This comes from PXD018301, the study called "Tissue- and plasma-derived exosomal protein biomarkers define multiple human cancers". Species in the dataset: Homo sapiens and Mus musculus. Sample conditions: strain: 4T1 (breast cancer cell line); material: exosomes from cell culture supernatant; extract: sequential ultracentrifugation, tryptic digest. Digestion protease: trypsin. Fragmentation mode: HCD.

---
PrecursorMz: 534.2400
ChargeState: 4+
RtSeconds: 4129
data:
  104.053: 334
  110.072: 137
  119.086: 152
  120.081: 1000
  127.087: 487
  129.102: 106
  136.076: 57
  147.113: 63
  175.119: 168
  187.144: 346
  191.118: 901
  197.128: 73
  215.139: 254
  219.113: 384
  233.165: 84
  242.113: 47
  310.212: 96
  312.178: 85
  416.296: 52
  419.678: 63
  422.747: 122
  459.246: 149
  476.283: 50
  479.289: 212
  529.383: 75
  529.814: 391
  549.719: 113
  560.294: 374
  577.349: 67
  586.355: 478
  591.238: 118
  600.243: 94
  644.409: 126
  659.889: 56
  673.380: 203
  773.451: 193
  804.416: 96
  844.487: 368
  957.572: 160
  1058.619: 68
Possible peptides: {"[+57.0215]-PSQMEHAMETMMLTFHR": "uncertain", "PSQMEH[+57.0215]AMETMMLTFHR": "outside chance"}
Ion assignments (best match): imm. F = 120.081; a_1 = 127.087; y_4 = 560.294; int LT-CO = 187.144; imm. M = 104.053; int LT = 215.139; y_5 = 673.380; y_1 = 175.119; y_3 = 459.246; imm. H = 110.072; b_10-H2O++ = 591.238; b_9++ = 549.719; y_6 = 804.416; b_10++ = 600.243; y_2 = 312.178; int LT-H2O = 197.128; b_7++ = 419.678; b_2 = 242.113